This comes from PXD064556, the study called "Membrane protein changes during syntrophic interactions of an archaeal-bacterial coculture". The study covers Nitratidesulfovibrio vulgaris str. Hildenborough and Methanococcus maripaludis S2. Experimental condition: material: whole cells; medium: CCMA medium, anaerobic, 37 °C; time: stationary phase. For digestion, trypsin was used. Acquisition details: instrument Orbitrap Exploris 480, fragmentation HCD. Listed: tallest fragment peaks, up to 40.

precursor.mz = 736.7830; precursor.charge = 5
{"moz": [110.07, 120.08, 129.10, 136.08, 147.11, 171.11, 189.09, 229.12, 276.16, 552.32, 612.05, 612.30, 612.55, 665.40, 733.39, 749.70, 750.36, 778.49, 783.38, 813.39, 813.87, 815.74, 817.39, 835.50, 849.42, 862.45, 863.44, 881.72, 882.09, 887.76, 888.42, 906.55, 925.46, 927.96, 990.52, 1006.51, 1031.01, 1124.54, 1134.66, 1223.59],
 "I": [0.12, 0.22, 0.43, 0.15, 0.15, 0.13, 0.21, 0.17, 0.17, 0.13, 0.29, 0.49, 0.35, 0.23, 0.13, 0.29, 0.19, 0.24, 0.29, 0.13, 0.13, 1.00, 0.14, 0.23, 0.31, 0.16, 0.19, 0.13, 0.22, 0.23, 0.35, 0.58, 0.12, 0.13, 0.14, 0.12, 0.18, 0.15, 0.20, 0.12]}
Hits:
  STLLHLLGALDTPTWGKLHFLDRDMGAMSPEEK, high, 90%
Chemical formula: C164H259N43O49S2
Calculated monoisotopic mass: 3678.8538 Da
Precursor error: +6.7 ppm
From protein: Lipoprotein-releasing system ATP-binding protein LolD (lolD, Q729H7)
Residues: 53-85
Species: Nitratidesulfovibrio vulgaris
Precursor neutral mass: 3678.879 Da
Explained peaks: 147.11 -> y(1) | 276.16 -> y(2) | 1031.01 -> y(18)²⁺ | 749.70 -> y(19)³⁺ | 783.38 -> y(20)³⁺ | 815.74 -> y(21)³⁺ | 849.42 -> y(22)³⁺ | 887.76 -> y(23)³⁺ | 925.46 -> y(24)³⁺ | 189.09 -> b(2) | 552.32 -> b(5) | 665.40 -> b(6) | 778.49 -> b(7) | 835.50 -> b(8) | 906.55 -> b(9) | 1134.66 -> b(11) | 129.10 -> y(1)-H2O | 733.39 -> p-NH3⁵⁺ | 171.11 -> int(LG) | 229.12 -> int(LD) | 110.07 -> imm. H | 120.08 -> imm. F